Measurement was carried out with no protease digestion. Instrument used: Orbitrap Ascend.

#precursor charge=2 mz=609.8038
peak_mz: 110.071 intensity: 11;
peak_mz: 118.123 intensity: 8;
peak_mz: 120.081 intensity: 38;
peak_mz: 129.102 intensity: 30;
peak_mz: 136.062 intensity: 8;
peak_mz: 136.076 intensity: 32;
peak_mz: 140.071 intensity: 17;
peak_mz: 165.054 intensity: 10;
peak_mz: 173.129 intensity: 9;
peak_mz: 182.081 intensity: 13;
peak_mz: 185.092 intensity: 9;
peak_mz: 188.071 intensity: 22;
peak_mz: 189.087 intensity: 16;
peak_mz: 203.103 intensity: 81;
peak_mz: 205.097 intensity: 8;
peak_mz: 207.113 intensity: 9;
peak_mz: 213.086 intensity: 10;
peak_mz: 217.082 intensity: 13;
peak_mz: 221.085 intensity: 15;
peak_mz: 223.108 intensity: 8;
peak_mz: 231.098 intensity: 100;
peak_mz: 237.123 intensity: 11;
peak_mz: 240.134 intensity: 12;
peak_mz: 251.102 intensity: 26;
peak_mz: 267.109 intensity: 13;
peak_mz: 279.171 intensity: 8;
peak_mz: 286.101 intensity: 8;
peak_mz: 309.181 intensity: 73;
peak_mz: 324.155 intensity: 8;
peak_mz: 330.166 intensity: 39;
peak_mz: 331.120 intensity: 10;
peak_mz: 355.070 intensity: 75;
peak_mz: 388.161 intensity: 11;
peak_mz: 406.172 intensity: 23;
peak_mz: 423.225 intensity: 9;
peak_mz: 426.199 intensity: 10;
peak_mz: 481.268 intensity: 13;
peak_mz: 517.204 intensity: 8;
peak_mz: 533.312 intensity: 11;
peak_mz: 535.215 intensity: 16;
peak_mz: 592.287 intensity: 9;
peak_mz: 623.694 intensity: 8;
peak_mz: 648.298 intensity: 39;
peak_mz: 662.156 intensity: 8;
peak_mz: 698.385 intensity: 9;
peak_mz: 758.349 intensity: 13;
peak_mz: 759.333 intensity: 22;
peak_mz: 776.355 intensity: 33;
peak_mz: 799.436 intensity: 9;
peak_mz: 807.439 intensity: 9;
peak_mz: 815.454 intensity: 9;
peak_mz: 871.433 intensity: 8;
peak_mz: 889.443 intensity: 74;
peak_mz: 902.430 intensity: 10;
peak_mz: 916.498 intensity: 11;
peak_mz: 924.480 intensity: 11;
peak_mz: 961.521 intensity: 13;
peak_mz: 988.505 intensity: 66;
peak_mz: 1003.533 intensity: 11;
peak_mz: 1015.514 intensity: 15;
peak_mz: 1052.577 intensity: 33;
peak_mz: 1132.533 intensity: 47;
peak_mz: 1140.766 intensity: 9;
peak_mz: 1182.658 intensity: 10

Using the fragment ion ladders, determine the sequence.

Precursor (2+) at m/z 609.8038: neutral mass 1217.593 Da.

y ions: C-terminus first, starting mass water plus a proton (19.018):
y1 182.081: +163.063 = Y
y3 406.172: +224.091 = maybe H + S; order not shown
y4 535.215: +129.043 = E
y5 648.298: +113.083 = L/I
y6 776.355: +128.057 = Q
y7 889.443: +113.088 = L/I
y8 988.505: +99.062 = V
From the final y ion to the whole peptide (MH+): 230.10 = maybe E + T, or M + V; order not shown

b ions, from the N-terminus, starting at a proton (1.007):
b2 231.098: +230.091 = maybe E + T, or M + V; order not shown
b3 330.166: +99.068 = V

The steps fix [gap 230.091]VLQLE[gap 224.091]Y, where a mass stands for residues that they leave open. Read L as L or I.

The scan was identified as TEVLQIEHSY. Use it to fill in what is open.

230.091 = TE (calculated 230.090)
224.091 = HS (calculated 224.091)
Whole peptide: calculated 1217.593 Da, measured 1217.593.

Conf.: 0.99
Peak assignments: Imm-H at 110.07; Imm-Y at 136.08; y1 at 182.08; a2 at 203.10; b2-H2O at 213.09; b2 at 231.10; y2-H2O at 251.10; internal EH at 267.11; b3 at 330.17; y3-H2O at 388.16; y3 at 406.17; y4-H2O at 517.20; y4 at 535.22; y5 at 648.30; y6-H2O at 758.35; y6-NH3 at 759.33; y6 at 776.36; y7-H2O at 871.43; y7 at 889.44; y8 at 988.51
Probable second peptide in the scan: DYLKFKEKF, charge 2, m/z 609.33; its peaks: y3 at 423.23; y5 at 698.39; b7 at 924.48; b8 at 1052.58